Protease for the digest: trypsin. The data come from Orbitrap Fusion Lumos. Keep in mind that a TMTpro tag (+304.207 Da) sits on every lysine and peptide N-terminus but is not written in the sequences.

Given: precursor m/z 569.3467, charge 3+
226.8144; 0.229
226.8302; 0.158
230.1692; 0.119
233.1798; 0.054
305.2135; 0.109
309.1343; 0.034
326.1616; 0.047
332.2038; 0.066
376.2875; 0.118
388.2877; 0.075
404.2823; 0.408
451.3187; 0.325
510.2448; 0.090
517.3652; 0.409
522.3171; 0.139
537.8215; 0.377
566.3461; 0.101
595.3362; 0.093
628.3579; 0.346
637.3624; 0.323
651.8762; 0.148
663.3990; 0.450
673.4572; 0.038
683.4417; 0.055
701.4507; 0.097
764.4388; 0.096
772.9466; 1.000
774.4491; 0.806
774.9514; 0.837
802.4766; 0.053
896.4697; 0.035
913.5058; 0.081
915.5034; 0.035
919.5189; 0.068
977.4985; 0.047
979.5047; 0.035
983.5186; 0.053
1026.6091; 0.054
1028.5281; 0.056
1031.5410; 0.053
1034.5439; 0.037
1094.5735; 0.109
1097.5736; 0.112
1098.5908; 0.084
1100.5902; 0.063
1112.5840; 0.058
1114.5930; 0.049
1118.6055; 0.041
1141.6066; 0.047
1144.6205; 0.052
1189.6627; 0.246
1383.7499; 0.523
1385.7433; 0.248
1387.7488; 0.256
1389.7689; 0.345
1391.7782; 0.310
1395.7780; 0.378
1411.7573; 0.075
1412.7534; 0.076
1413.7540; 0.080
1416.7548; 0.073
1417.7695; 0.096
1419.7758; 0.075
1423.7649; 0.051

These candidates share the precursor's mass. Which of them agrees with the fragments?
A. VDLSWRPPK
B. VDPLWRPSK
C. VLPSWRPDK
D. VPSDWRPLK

Option: C; peptide: VLPSWRPDK. b and y ion matches: 5 for A, 4 for B, 12 for C and 4 for D.

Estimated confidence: 99%
Ions assigned: 305.2135 -> tag ion, 332.2038 -> y3++, 376.2875 -> a1+, 404.2823 -> b1+, 451.3187 -> y1+, 517.3652 -> b2+, 522.3171 -> b6++, 566.3461 -> y2+, 595.3362 -> y7++, 628.3579 -> b8++, 651.8762 -> y8++, 663.3990 -> y3+, 673.4572 -> a4+, 683.4417 -> b4-H2O+, 701.4507 -> b4+, 802.4766 -> y4-NH3+, 1026.6091 -> b6-NH3+, 1189.6627 -> y7+